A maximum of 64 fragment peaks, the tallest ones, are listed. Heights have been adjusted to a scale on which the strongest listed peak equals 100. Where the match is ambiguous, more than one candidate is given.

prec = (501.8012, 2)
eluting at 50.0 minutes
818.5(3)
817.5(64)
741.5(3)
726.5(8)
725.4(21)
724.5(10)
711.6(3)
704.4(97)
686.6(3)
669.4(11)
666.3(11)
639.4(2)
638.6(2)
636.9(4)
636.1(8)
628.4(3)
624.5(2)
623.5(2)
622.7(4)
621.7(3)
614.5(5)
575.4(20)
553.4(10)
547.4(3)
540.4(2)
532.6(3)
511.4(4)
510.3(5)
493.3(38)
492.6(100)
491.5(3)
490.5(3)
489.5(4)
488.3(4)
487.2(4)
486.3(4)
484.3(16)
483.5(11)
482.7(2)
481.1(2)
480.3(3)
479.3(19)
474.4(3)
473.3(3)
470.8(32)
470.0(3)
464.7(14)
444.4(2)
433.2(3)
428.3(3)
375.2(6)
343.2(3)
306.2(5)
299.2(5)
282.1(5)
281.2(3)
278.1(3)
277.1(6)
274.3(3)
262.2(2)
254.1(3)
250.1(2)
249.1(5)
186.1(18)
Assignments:
y2 +SR 262.2
y3 +L 375.2
y4 +L 488.3
y5 +S 575.4
y6 +E 704.4
y7 +I 817.5
b1 +[Carbamidomethyl]-K 186.1
b2 +I 299.2
b3 +E 428.3
b5 +SL 628.4
b6 +L 741.5
b2-H2O 281.2
b2-NH3 282.1
b6-NH3 724.5
prec-H2O(2+) 492.6
y7 isotope 818.5
Possible sequences:
1. [Carbamidomethyl]-KIESLLSR [90%]
Chemical formula: C43H79N13O14; Theoretical neutral mass: 1001.5869 Da; Intensity explained: 52%; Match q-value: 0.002; Taxon: Staphylococcus aureus; Order not fixed by the main ion series: S7-R8

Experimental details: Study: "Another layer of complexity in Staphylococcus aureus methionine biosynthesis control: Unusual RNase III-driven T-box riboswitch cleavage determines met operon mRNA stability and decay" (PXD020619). organism=Staphylococcus aureus subsp. aureus str. Newman. Protease: trypsin. Frag. method: CID. Fragment masses are of low resolution, good to about 0.5 m/z.